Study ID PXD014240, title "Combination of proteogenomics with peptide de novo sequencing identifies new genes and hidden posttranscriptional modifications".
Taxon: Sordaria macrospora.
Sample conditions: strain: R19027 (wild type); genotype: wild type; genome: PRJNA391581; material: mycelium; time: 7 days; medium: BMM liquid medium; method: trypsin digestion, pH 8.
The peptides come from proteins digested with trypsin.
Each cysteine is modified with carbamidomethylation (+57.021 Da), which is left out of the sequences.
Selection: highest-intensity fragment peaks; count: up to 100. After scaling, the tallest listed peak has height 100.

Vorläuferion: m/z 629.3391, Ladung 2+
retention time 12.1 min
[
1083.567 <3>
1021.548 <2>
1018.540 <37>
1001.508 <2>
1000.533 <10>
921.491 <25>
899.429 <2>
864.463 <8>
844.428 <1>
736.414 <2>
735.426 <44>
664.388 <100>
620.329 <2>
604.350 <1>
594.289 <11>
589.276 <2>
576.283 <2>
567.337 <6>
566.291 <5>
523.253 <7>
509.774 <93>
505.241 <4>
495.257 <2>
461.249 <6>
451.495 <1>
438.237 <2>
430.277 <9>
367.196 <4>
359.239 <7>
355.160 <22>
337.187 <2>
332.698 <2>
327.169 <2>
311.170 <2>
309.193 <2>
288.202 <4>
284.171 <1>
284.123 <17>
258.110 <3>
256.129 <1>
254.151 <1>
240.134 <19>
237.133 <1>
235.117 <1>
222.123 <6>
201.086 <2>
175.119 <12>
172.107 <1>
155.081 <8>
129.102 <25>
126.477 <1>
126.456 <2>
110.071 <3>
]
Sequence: [Gln->pyro-Glu]-QKPGEAPHAALR
P(correct): 0.99
Molecular formula: C55H88N18O16; Calculated monoisotopic mass: 1256.6626 Da; Error: +0.9 ppm; Bonds covered: 10 of 11; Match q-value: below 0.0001; Protein's organism: Sordaria macrospora; Precursor neutral mass: 1256.664 Da; Residues whose order the peaks leave open: Q1-K2
Explained peaks:
  110.071 imm. H
  155.081 PG internal
  175.119 y(1)
  201.086 EA internal
  222.123 b(2)-18
  235.117 PH internal
  240.134 b(2)
  258.110 GEA internal
  284.123 PGE internal
  288.202 y(2)
  309.193 a(3)
  332.698 y(6)^2
  337.187 b(3)
  355.160 PGEA internal
  359.239 y(3)
  430.277 y(4)
  461.249 y(9)^2
  495.257 a(5)
  505.241 b(5)-18
  509.774 y(10)^2
  523.253 b(5)
  566.291 a(6)
  567.337 y(5)
  576.283 b(6)-18
  589.276 PGEAPH internal
  594.289 b(6)
  620.329 precursor-18^2
  664.388 y(6)
  735.426 y(7)
  864.463 y(8)
  899.429 b(9)
  921.491 y(9)
  1000.533 y(10)-18
  1001.508 y(10)-17
  1018.540 y(10)
  1083.567 b(11)